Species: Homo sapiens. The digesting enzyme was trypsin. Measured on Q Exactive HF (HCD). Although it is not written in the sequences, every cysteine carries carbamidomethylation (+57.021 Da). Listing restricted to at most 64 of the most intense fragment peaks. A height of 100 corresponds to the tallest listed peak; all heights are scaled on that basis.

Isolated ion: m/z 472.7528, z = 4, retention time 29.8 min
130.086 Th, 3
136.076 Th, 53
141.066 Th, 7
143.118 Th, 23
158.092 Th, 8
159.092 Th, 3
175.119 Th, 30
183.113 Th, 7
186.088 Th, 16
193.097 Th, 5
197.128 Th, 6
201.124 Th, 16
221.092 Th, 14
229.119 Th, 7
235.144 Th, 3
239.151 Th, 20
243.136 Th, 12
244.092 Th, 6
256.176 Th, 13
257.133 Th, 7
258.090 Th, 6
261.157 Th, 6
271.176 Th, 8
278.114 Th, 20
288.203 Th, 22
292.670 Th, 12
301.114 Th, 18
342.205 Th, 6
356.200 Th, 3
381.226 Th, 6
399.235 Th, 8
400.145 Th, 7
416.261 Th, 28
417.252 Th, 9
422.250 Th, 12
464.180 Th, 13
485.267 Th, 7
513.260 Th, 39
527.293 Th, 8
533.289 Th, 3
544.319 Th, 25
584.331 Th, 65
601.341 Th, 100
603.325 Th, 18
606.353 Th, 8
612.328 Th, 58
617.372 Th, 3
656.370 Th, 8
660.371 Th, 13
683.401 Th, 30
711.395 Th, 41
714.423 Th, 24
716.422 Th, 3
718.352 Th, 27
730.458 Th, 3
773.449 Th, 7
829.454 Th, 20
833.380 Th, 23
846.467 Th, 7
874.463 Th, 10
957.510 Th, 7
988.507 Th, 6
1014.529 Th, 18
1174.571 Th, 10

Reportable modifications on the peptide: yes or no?
No.

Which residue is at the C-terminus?
R = arginine.

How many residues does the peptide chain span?
Residue count: 17.

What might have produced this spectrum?
1) VRPCVVYGGADIGQQIR (99%)

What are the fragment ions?
136.076 → Imm-Y
158.092 → y1-NH3
175.119 → y1
186.088 → internal GQ
193.097 → internal YG-CO
201.124 → internal DI-CO
221.092 → internal YG
229.119 → internal DI
239.151 → b2-NH3
244.092 → internal GAD
256.176 → b2
257.133 → b4 2+
258.090 → internal PC
271.176 → y2-NH3
278.114 → internal YGG
288.203 → y2
301.114 → internal GGAD
356.200 → b6 2+
399.235 → y3-NH3
416.261 → y3
485.267 → a4
513.260 → b4
527.293 → y4-NH3
544.319 → y4
584.331 → a5
601.341 → y5
612.328 → b5
683.401 → a6
711.395 → b6
714.423 → y6
829.454 → y7
846.467 → a7
874.463 → b7
957.510 → y9
988.507 → b9
1014.529 → y10
1174.571 → b11

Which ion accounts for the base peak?
Peak at m/z 601.341, assigned y5: the last 5 residues (GQQIR), charge 1+.

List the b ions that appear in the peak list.
b2, b4, b5, b6, b7, b9 and b11.

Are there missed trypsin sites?
There are none.

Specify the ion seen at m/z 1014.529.
The annotation at m/z 1014.529 is y10, which stands for the last 10 residues (GGADIGQQIR), charge 1+.